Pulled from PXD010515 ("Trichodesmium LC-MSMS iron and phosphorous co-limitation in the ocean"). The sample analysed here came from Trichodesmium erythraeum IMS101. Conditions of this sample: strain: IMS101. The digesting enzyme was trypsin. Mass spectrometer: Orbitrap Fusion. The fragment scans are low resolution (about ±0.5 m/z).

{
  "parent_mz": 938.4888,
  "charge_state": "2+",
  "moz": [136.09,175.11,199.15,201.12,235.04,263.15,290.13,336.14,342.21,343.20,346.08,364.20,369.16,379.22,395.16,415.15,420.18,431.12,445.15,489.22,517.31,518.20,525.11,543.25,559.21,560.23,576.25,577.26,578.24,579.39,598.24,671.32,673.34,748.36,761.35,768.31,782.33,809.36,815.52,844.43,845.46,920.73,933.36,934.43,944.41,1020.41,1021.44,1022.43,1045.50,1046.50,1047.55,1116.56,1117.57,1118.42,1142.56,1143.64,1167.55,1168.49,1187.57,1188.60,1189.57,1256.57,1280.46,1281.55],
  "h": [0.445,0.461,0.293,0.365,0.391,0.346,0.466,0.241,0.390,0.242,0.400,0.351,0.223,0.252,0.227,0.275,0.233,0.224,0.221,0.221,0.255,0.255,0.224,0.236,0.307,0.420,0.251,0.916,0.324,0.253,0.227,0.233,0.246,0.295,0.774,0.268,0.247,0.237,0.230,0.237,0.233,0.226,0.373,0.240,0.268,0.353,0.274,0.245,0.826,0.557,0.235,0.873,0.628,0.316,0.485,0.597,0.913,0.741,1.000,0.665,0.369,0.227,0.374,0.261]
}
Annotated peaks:
175.11: y1 +R
379.22: y3 +GF
577.26: y5 +PT
844.43: y8 +GPI
1045.50: y11 +GGS
1116.56: y12 +A
1187.57: y13 +A
201.12: b2 +SL
576.25: b5 +FNN
673.34: y6-NH3
445.15: b4-NH3
671.32: b6-H2O
559.21: b5-NH3 or y12^2+
578.24: y5 isotope
1046.50: y11 isotope
1117.57: y12 isotope
1188.60: y13 isotope
Interpretation: SLFNNLAAGGSGPIPTGFR (very high)
Modifications: none
Calculated monoisotopic mass: 1874.9639 Da
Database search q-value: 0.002
Taxon: Trichodesmium erythraeum
Residues whose order the peaks leave open: S1-L2, F3-N5, G9-S11, G12-I14, P15-T16, G17-F18